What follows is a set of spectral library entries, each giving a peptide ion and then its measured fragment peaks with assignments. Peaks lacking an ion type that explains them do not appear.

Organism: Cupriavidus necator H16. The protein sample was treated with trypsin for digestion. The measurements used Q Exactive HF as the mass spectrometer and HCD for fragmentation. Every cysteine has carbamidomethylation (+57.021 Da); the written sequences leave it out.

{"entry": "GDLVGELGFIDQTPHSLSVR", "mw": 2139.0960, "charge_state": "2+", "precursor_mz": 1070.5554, "mz_values": [175.1189,258.1447,274.1873,286.1395,300.1550,357.1767,357.2130,361.2190,385.2078,399.2239,414.2340,442.2290,474.3035,504.2433,543.2767,553.2609,561.3357,571.2718,656.3624,666.3457,684.3561,698.3930,723.3683,728.8807,741.3764,785.4232,795.4467,870.4351,878.4535,888.4459,896.4945,927.9899,928.4906,984.5327,1001.5309,1007.5303,1024.5535,1061.5487,1062.0516,1122.5607,1139.5795,1252.6648,1345.6666,1399.7329,1438.7384,1439.7379,1456.7537,1569.8381,1579.7758,1698.8826,1755.9032,1779.8966,1780.8947], "intensity_values": [15,5,5,54,4,4,7,26,11,7,4,6,12,4,7,11,19,21,7,6,14,7,5,6,9,13,89,8,15,11,25,6,8,6,5,9,41,10,14,5,66,52,4,29,4,5,100,34,4,7,42,4,5], "assignment": ["y1","a3","y2","b3","internal GEL","internal IDQ","a4","y3","b4","internal LVGE","a5","b5","y4","internal FIDQ","a6","b6-H2O","y5","b6","a7","b7-H2O","b7","y6","b8-H2O","y13²⁺","b8","y14²⁺","y7","b9-H2O","y16²⁺","b9","y8","y17²⁺","y17²⁺ M+1","y18²⁺","b10","y9-NH3","y9","prec-H2O²⁺","prec-NH3²⁺","y10-NH3","y10","y11","b13","y12","y13-H2O","y13-NH3","y13","y14","b15","y15","y16","b17","b17 M+1"]}
Probability: 99%

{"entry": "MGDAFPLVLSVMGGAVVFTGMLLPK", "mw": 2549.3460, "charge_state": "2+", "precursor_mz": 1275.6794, "mz_values": [183.1495,211.1440,244.1654,304.0964,310.2124,318.1487,357.2502,375.1332,391.1617,423.2958,494.2072,510.3307,522.2016,658.3953,704.3430,732.3380,759.4423,803.4113,831.4056,906.5112,944.4924,1005.5811,1031.5260,1104.6456,1175.6851,1181.6489,1232.7184,1289.7302,1420.7687,1519.8396,1606.8710,1719.9545,1819.0254,2029.1597], "intensity_values": [14,43,56,25,69,17,15,31,20,32,28,19,42,17,7,20,12,13,39,28,26,33,6,19,7,6,30,84,94,40,100,85,26,57], "assignment": ["internal PL-CO","internal PL","y2","b3","internal PLV","internal SVM","y3","b4","internal GDAF","internal PLVL","a5","internal PLVLS","b5","y6","a7","b7","y7","a8","b8","y8","b9","y9","b10","y10","y11","y23²⁺","y12","y13","y14","y15","y16","y17","y18","y20"]}
Probability: 99%

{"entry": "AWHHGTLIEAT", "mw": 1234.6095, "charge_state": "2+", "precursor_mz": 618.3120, "mz_values": [86.0970,102.0554,110.0717,120.0658,159.0919,173.0923,183.0766,191.1027,199.1807,201.0873,215.1392,227.1754,230.1290,243.1340,258.1237,275.1253,302.1346,314.1709,320.1457,345.6586,393.1957,395.1828,402.2011,409.2199,458.7432,504.2465,514.2587,523.2650,532.2424,558.7838,589.2617,672.2997,690.3109,775.4009,785.3841,803.3945,888.4832,898.4691,916.4793,1045.5221,1116.5620], "intensity_values": [100,32,16,68,6,46,8,37,6,12,7,4,5,16,6,4,11,7,7,10,13,14,41,4,43,6,5,57,13,11,6,10,24,11,27,65,10,5,41,34,5], "assignment": ["Imm-L/I","y1-H2O","Imm-H","y1","Imm-W","y2-H2O","internal EA-H2O","y2","internal LI-CO","internal EA","internal TL","internal LI","a2","internal IE","b2","internal HH","y3-H2O","internal IEA","y3","b6²⁺","b7-H2O²⁺","b3","b7²⁺","internal HGTL","b8²⁺","a4","b9-H2O²⁺","b9²⁺","b4","b10²⁺","b5","b6-H2O","b6","a7","b7-H2O","b7","a8","b8-H2O","b8","b9","b10"]}
Probability: 99%